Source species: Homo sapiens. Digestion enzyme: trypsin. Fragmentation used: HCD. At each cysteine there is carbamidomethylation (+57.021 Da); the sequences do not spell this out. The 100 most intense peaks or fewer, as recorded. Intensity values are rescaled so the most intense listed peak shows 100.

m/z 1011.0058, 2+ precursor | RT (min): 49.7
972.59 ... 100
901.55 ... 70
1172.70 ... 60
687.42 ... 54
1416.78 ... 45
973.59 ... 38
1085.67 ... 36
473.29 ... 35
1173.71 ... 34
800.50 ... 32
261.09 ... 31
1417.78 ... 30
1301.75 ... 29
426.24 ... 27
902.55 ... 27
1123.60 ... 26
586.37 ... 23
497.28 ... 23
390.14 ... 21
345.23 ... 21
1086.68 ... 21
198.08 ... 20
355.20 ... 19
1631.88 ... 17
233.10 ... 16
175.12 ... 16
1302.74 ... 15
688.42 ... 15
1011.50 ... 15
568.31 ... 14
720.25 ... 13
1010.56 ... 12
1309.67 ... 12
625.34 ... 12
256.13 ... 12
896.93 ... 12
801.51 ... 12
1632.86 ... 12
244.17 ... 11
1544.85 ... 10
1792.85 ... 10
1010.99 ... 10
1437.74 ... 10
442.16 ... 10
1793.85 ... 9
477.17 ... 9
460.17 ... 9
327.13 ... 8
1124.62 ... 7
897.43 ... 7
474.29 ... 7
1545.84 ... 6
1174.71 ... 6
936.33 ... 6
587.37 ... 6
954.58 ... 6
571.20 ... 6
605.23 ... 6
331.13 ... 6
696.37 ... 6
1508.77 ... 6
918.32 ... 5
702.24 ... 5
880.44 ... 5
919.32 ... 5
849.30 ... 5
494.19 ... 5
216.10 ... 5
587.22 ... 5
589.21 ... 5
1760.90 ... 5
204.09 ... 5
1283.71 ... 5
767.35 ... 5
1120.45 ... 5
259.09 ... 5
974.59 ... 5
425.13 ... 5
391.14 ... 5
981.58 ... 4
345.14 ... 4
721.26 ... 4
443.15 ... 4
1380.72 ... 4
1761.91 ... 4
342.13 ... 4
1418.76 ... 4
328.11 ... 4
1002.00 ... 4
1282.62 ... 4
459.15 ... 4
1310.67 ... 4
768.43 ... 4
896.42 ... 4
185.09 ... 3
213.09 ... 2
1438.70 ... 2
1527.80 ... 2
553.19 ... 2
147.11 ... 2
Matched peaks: y1 +R 175.12, y3 +GI 345.23, y4 +Q 473.29, y5 +I 586.37, y6 +T 687.42, y7 +L 800.50, y8 +T 901.55, y9 +A 972.59, y10 +L 1085.67, y11 +S 1172.70, y12 +E 1301.75, y13 +N(+0.98) 1416.78, y14 +Q 1544.85, y15 +S 1631.88, y16 +E 1760.90, b2 +ME 261.09, b3 +E 390.14, b4 +S 477.17, b5 +Q 605.23, b6 +N(+0.98) 720.25, b7 +E 849.30, b8 +S 936.33, b10 +LA 1120.45, y9-H2O 954.58, y14-NH3 1527.80, b4-H2O 459.15, b5-H2O 587.22, b6-H2O 702.24, b8-H2O 918.32, a2 233.10, p-H2O++ 1002.00, internal SQ 216.10, internal EE 259.09, internal ESQ-H2O 327.13, internal SQN(+0.98) 331.13, internal ESQ 345.14, internal ESQN(+0.98) 460.17, b3 13C 391.14, y4 13C 474.29, y5 13C 587.37, y6 13C 688.42, b6 13C 721.26, y7 13C 801.51, y8 13C 902.55, b8-H2O 13C 919.32, y9 13C 973.59, y9 13C2 974.59, y10 13C 1086.68, y11 13C 1173.71, y11 13C2 1174.71, y12 13C 1302.74, y13 13C 1417.78, y14 13C 1545.84, y16 13C 1761.91
Candidate peptides:
  MEESQN(+0.98)ESLATLTIQGIR: 0.99
Modified residues: deamidation on N6; Monoisotopic mass: 2019.9783 Da; Mass error: +9.3 ppm; Protein: B-cell antigen receptor complex-associated protein beta chain (CD79B, P40259); Taxon: Homo sapiens; Residues whose order the peaks leave open: M1-E2, G16-I17